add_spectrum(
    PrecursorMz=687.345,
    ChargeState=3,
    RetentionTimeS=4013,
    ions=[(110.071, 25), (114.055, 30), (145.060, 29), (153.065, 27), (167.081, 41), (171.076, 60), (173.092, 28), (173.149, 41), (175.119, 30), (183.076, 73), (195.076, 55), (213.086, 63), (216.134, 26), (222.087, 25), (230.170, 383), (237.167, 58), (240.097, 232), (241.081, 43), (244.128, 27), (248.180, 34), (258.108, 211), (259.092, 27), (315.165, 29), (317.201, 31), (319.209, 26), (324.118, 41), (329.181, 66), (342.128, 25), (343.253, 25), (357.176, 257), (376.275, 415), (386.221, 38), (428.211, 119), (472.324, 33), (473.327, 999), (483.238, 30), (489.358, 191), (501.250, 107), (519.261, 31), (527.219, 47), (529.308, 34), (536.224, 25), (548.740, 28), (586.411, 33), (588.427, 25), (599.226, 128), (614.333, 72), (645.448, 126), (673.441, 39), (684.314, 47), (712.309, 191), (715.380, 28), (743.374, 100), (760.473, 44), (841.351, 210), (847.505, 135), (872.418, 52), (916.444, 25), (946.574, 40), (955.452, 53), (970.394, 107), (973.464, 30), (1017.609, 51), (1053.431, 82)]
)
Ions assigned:
376.28 y1
473.33 y2
237.17 y2(2+)
586.41 y3
673.44 y4
872.42 y14(2+)
317.20 b1
599.23 b3
712.31 b4
841.35 b5
970.39 b6
386.22 b2-H3PO4
501.25 b3-H3PO4
614.33 b4-H3PO4
743.37 b5-H3PO4
973.46 b7-H3PO4
1053.43 b7-H2O
684.31 a4
145.06 GS internal
173.09 TA internal
241.08 EE-H2O internal
259.09 EE internal
230.17 intact tag
Interpretation: (tmt)-SS(ph)DLEETAGSTSIPK(tmt)
Est. probability: 55%
Next best: (tmt)-S(ph)SDLEETAGSTSIPK(tmt), 45%
The site of the modification is ambiguous.
Taxon: Homo sapiens

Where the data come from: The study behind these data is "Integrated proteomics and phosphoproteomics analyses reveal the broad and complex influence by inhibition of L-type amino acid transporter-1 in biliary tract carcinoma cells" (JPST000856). Organism of origin: Homo sapiens. The sample: strain: HuCCT1; material: biliary tract cancer cells; extract: IMAC phosphopeptide enrichment. Digestion enzyme: trypsin. Measurements were performed with Q Exactive as the instrument.